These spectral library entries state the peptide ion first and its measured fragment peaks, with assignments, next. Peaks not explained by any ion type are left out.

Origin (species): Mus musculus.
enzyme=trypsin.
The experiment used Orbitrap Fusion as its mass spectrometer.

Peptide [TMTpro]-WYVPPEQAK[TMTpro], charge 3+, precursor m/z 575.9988
136.076	59	immonium Y
195.113	112	internal PP
199.108	122	internal PE-CO
227.103	122	internal PE
305.215	167	tag ion
324.157	149	internal PPE
355.162	202	internal PEQ
438.761	134	y5++
451.322	422	y1
452.216	171	internal PPEQ
463.301	188	a1
487.288	359	y6++
491.295	723	b1
522.359	332	y2
626.365	193	a2
633.391	93	y3-NH3
650.418	175	y3
654.359	999	b2
725.434	136	a3
753.428	438	b3
779.462	127	y4
876.514	131	y5
Confidence: 0.99

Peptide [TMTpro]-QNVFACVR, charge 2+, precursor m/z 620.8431
120.081	340	immonium F
158.093	208	y1-NH3
175.119	999	y1
257.162	237	y2-NH3
361.188	172	internal NVF
547.318	457	b2
595.304	192	y5
618.390	209	a3
646.386	629	b3
694.372	200	y6
793.454	269	b4
808.415	249	y7
Confidence: 0.98

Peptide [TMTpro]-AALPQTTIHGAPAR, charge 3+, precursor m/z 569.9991
110.072	197	immonium H
158.093	29	y1-NH3
169.098	43	internal AP
175.119	130	y1
195.088	63	internal HG
198.124	29	internal PQ-CO
226.119	204	internal PQ
251.151	29	internal IH
266.126	56	internal HGA
304.668	180	y6++
305.216	28	tag ion
309.157	127	internal PQT-H2O
326.183	135	y3-NH3
327.167	33	internal PQT
343.210	87	y3
376.253	231	b1
414.247	55	y4
419.296	37	a2
447.290	635	b2
471.269	434	y5
532.380	97	a3
560.374	999	b3
574.814	36	y11++
591.300	31	y6-NH3
608.328	392	y6
721.411	121	y7
785.485	60	b5
822.458	129	y8
923.507	130	y9
1051.568	42	y10
1130.611	32	y11-H2O
1148.618	175	y11
Confidence: 0.99

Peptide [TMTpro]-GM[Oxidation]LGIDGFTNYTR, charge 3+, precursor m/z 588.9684
120.081	361	immonium F
175.120	167	y1
362.237	539	b1
439.231	195	y3
445.275	206	b2-CH4SO
509.273	999	b2
615.379	283	b4-CH4SO
654.324	234	y5
679.379	427	b4
858.413	414	y7
973.438	470	y8
Confidence: 0.99